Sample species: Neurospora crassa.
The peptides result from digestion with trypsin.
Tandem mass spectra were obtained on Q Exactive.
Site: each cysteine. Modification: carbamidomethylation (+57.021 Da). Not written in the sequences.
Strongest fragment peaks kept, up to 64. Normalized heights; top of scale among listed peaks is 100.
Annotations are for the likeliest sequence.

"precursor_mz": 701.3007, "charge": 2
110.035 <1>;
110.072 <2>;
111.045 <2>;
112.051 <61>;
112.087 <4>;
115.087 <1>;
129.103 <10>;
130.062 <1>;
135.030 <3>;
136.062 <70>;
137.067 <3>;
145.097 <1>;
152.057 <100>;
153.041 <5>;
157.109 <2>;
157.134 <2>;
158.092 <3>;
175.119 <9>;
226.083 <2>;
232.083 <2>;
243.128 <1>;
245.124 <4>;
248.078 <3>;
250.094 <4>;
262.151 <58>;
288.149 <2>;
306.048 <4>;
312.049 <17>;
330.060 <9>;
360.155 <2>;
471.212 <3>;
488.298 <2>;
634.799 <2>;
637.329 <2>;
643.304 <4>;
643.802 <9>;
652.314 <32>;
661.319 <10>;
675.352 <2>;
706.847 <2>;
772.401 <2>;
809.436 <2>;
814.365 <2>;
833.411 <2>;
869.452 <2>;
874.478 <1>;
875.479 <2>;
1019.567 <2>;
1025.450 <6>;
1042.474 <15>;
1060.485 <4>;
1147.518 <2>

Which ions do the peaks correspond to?
175.119 y1 +R
262.151 y2 +S
833.411 y7
288.149 b2 +RM
157.109 y1-H2O
158.092 y1-NH3
245.124 y2-NH3
360.155 y3-NH3
1147.518 y10-H3PO4
471.212 b4-H3PO4
814.365 b7-H3PO4
1042.474 b9-H3PO4
652.314 prec-H3PO4^2+
112.087 imm R-NH3

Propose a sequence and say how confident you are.
RMNS(+79.97)NQTLDSR (prob. 0.98)